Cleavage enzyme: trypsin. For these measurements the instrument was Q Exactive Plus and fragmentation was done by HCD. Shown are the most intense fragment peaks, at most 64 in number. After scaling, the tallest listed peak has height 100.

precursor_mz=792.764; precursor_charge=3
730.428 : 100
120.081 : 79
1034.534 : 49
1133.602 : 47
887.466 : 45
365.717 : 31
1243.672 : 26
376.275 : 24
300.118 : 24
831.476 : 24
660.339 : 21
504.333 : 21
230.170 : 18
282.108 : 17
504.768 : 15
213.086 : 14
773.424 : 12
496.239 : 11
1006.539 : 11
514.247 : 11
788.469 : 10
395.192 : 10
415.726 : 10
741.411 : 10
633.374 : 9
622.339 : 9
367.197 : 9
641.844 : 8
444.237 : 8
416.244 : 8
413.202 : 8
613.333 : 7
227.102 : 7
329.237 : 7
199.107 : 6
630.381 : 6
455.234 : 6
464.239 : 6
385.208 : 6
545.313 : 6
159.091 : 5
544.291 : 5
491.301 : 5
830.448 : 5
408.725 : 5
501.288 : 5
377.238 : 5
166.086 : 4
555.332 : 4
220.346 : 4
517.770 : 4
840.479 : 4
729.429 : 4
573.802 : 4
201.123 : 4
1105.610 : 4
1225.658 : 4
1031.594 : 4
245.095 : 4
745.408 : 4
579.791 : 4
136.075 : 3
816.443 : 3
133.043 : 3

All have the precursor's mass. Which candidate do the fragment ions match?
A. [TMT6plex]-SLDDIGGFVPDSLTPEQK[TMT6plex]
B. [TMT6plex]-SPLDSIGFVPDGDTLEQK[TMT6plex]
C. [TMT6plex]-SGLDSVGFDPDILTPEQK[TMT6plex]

Best fit: A

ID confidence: high, 99%
Ion assignments:
730.428 → y4
120.081 → imm F
1034.534 → b8
1133.602 → b9
887.466 → b7
365.717 → y4²⁺
1243.672 → y9
376.275 → y1
300.118 → internal PDS
831.476 → y5
660.339 → b4
504.333 → y2
230.170 → tag ion
282.108 → internal PDS-H2O
213.086 → internal PD
773.424 → b5
1006.539 → a8
514.247 → internal PDSLT
633.374 → y3
622.339 → y9²⁺
416.244 → y5²⁺
413.202 → internal PDSL
613.333 → y9-H2O²⁺
227.102 → internal PE
199.107 → internal TP
545.313 → b3
830.448 → b6
201.123 → internal SL
1105.610 → a9
1225.658 → y9-H2O
1031.594 → y7
745.408 → y11²⁺